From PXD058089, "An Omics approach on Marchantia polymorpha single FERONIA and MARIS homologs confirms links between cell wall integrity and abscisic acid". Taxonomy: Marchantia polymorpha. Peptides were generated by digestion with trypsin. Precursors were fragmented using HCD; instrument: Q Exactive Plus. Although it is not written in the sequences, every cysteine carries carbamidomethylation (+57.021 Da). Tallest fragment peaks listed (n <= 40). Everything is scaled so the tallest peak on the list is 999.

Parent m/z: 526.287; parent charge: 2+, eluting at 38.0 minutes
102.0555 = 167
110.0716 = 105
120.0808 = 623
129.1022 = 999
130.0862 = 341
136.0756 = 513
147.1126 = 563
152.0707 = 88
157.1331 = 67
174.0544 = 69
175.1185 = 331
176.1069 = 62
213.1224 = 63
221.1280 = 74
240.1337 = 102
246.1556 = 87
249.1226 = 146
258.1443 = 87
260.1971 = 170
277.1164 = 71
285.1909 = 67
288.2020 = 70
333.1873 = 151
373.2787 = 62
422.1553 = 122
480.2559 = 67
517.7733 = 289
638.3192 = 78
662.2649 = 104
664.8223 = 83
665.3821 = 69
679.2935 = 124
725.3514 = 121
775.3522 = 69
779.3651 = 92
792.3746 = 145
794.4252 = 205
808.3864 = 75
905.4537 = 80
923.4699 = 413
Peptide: KEEYEILK
Conf.: near certain
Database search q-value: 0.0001
Residues whose order the peaks leave open: Y4-E5
Interpreted peaks:
102.0555 = 167 immonium E
110.0716 = 105 ?
120.0808 = 623 ?
129.1022 = 999 y1-H2O
130.0862 = 341 y1-NH3
136.0756 = 513 immonium Y
147.1126 = 563 y1
152.0707 = 88 ?
157.1331 = 67 ?
174.0544 = 69 ?
175.1185 = 331 ?
176.1069 = 62 ?
213.1224 = 63 ?
221.1280 = 74 ?
240.1337 = 102 b2-H2O
246.1556 = 87 ?
249.1226 = 146 ?
258.1443 = 87 b2
260.1971 = 170 y2
277.1164 = 71 ?
285.1909 = 67 ?
288.2020 = 70 ?
333.1873 = 151 ?
373.2787 = 62 y3
422.1553 = 122 internal EEY
480.2559 = 67 ?
517.7733 = 289 precursor-NH3^2+
638.3192 = 78 ?
662.2649 = 104 b5-NH3
664.8223 = 83 ?
665.3821 = 69 y5
679.2935 = 124 b5
725.3514 = 121 ?
775.3522 = 69 b6-NH3
779.3651 = 92 ?
792.3746 = 145 b6
794.4252 = 205 y6
808.3864 = 75 ?
905.4537 = 80 b7
923.4699 = 413 y7